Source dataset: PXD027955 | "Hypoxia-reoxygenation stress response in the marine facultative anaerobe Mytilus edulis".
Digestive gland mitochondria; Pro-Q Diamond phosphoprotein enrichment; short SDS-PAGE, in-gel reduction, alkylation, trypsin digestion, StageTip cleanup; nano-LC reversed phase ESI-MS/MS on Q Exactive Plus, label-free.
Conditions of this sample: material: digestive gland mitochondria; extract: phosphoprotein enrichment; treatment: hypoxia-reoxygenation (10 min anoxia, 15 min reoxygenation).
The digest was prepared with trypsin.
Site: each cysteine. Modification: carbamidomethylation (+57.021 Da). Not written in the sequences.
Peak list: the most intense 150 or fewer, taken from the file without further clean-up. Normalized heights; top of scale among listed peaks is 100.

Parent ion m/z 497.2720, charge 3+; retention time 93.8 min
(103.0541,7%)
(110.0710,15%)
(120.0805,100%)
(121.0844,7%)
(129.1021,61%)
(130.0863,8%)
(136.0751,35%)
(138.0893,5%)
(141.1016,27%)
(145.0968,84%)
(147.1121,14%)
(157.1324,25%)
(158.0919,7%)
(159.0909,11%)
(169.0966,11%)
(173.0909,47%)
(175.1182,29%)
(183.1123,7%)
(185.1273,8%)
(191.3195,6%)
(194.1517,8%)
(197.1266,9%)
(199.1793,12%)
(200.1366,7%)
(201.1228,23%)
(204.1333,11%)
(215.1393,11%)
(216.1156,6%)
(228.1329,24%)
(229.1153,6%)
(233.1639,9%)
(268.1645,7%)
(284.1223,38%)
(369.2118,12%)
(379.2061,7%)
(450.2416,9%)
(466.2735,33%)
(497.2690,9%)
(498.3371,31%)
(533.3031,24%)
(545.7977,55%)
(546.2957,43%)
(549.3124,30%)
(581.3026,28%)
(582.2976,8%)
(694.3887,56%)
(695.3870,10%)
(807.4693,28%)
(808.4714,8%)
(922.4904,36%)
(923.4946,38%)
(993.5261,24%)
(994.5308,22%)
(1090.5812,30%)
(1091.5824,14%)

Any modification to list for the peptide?
No, there is none to report.

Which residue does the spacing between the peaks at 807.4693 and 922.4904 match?
The gap comes to 115.0211. The residue that fits is aspartate (D), residue mass 115.0269.

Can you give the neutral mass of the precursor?
Subtract 1.00728 from the m/z and multiply the result by 3: 1488.794 Da.

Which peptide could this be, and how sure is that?
TALNPADIIDKYR
Conf.: 0.99

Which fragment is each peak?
{"136.0751": "Y immonium", "141.1016": "int(PA-CO)", "145.0968": "a2", "157.1324": "int(AL-CO)", "158.0919": "y1-NH3", "169.0966": "int(PA)", "173.0909": "b2", "175.1182": "y1", "185.1273": "int(AL)", "200.1366": "int(LN-CO)", "201.1228": "int(DI-CO)", "228.1329": "int(LN)", "229.1153": "int(DI)", "268.1645": "b3-H2O", "284.1223": "int(PAD)", "466.2735": "y3", "497.2690": "precursor+++", "545.7977": "y9++", "546.2957": "y9++ isotope", "581.3026": "y4", "694.3887": "y5", "695.3870": "y5 isotope", "807.4693": "y6", "808.4714": "y6 isotope", "922.4904": "y7", "923.4946": "y7 isotope", "993.5261": "y8", "994.5308": "y8 isotope", "1090.5812": "y9", "1091.5824": "y9 isotope"}

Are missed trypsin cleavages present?
The missed-cleavage count is 1, with no cut after K11.

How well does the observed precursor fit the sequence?
The calculated m/z is 497.2718, so the error is +0.4 ppm.

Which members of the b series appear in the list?
b2.

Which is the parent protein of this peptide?
TRAPPC9 (MEDL_47221, A0A8S3TLQ7), residues 375 to 387; number of other genes with the same peptide: 1.